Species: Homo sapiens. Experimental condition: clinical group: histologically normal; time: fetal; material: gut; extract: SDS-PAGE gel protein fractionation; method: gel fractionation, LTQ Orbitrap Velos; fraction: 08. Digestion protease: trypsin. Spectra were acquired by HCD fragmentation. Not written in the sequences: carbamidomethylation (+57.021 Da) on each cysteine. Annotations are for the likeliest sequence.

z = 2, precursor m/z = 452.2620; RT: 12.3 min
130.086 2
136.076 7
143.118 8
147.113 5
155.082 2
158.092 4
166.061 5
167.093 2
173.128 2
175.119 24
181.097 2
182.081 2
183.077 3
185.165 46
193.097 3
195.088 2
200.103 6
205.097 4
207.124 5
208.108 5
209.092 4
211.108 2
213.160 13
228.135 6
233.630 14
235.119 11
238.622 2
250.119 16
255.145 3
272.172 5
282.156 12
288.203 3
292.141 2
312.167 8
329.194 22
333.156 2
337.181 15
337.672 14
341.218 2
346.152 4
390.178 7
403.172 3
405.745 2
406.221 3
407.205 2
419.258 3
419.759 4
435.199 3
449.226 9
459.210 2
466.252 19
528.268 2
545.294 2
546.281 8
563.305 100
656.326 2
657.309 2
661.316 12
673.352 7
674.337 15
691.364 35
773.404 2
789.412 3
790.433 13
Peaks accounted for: 155.082 [internal GP], 158.092 [y1-NH3], 167.093 [internal HG-CO], 175.119 [y1], 185.165 [a2], 195.088 [internal HG], 207.124 [internal PH-CO], 213.160 [b2], 228.135 [internal VQ], 233.630 [y4++], 235.119 [internal PH], 255.145 [y2-NH3], 272.172 [y2], 282.156 [y5++], 292.141 [internal PHG], 312.167 [y3-NH3], 329.194 [y3], 337.672 [y6-NH3++], 341.218 [b3], 449.226 [y4-NH3], 466.252 [y4], 546.281 [y5-NH3], 563.305 [y5], 674.337 [y6-NH3], 691.364 [y6], 773.404 [y7-NH3], 790.433 [y7]
ID: LVQPHGPR
Match confidence: near certain
Formula: C40H66N14O10
Monoisotopic mass: 902.5086 Da
Matched intensity: 72%
Precursor neutral mass: 902.509 Da
Order not fixed by the main ion series: none